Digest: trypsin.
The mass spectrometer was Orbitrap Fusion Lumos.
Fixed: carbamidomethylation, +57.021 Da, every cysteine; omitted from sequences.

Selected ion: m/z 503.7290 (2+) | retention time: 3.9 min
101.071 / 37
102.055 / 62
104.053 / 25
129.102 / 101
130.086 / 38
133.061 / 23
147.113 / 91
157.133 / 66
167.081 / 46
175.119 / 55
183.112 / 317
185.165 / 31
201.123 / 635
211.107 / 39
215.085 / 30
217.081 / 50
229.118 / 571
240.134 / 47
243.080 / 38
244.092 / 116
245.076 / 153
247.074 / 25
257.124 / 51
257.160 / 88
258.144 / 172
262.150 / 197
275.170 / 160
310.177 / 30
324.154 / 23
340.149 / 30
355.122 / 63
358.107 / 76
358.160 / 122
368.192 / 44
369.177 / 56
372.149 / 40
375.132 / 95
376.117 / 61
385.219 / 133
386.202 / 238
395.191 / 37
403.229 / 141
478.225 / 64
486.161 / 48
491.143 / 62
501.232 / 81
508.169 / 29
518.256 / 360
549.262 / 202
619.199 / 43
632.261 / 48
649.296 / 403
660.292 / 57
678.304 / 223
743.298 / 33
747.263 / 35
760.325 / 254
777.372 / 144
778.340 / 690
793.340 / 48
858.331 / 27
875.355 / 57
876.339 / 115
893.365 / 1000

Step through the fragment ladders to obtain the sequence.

The neutral mass of the precursor (m/z 503.7290, 2+) is 1005.443 Da.

Series: y; read from: C-terminus; start: water plus a proton (19.018):
y1 147.113: +128.095 = K
y2 275.170: +128.057 = Q
y3 403.229: +128.059 = Q
y4 518.256: +115.027 = D
y5 649.296: +131.040 = M
y6 778.340: +129.044 = E
y7 893.365: +115.025 = D
Taking the last y ion from MH+ leaves 113.09 = L/I

From a start of one proton (1.007), the b ions read from the N-terminal end:
b2 229.118: +228.111 = possibly D + L/I, or E + V, or M + P
b3 358.160: +129.042 = E

The sequence assigned to this spectrum is LDEMDQQK, and its computed mass is 1005.444 Da. The ladders do not distinguish L from I.

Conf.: 0.99
Marked peaks:
147.113: y1 +K
275.170: y2 +Q
403.229: y3 +Q
518.256: y4 +D
649.296: y5 +M
778.340: y6 +E
893.365: y7 +D
229.118: b2 +LD
358.160: b3 +E
129.102: y1-H2O
130.086: y1-NH3
257.160: y2-H2O
258.144: y2-NH3
385.219: y3-H2O
386.202: y3-NH3
501.232: y4-NH3
760.325: y6-H2O
875.355: y7-H2O
876.339: y7-NH3
211.107: b2-H2O
340.149: b3-H2O
201.123: a2
217.081: internal DE-CO
244.092: internal DQ
245.076: internal DE
247.074: internal MD
257.124: internal QQ
358.107: internal DEM-H2O
372.149: internal DQQ
375.132: internal MDQ
376.117: internal DEM
491.143: internal DEMD
101.071: immonium Q
102.055: immonium E
104.053: immonium M